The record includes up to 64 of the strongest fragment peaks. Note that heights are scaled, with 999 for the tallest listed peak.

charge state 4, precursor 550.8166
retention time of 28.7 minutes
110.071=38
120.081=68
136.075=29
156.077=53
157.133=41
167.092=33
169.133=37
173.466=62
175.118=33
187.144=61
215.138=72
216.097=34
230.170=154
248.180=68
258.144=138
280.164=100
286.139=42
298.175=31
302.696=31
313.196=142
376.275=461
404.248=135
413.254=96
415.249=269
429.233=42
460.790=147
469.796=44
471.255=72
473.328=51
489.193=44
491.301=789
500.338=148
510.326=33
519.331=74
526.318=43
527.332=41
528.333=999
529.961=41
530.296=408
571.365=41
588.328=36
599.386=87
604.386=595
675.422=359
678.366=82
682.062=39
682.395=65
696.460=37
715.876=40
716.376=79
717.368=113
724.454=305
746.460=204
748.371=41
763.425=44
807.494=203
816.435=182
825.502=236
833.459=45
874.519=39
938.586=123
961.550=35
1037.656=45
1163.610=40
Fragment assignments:
528.333  b3
491.301  y2
604.386  y3
376.275  y1
675.422  y4
724.454  b5
415.249  b2
825.502  b6
746.460  y5
807.494  b6-H2O
230.170  intact tag
500.338  a3
938.586  b7
280.164  internal PVT-H2O
215.138  internal TL
187.144  internal TL-CO
1037.656  b8
429.233  internal TLVD
1163.610  y9
874.519  y6
696.460  a5
961.550  y7
216.097  internal SQ
510.326  b3-H2O
302.696  y3^2+
298.175  internal PVT
Leading candidate: [TMT6plex]-ANIPVTLVDSSQAALDK[TMT6plex] (0.99)
Mods: a TMT 6/10/11-plex tag on the N-terminus and a TMT 6/10/11-plex tag on K17
Chemical formula: C91[13C]8H168N22[15N]2O31
Theoretical neutral mass: 2199.2516 Da
Precursor error: -6.5 ppm
Matched intensity: 65%
Bonds covered: 13 of 16
Protein match: 3-hydroxybutyryl-CoA dehydrogenase-like protein (CTHT_0029120, G0S824)
Position in protein: 52-68

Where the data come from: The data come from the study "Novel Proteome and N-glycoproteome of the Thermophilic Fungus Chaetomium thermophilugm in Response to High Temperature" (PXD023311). This one is from Thermochaetoides thermophila. Sample details: strain: CGMCC 3.17990; material: mycelium; medium: CCM medium; time: 3 days growth; temperature: 30, 50 and 55 °C mixed in one TMT set; fraction: 6. The proteins underwent trypsin digestion. Instrument used: Q Exactive Plus. Fragmentation used: HCD.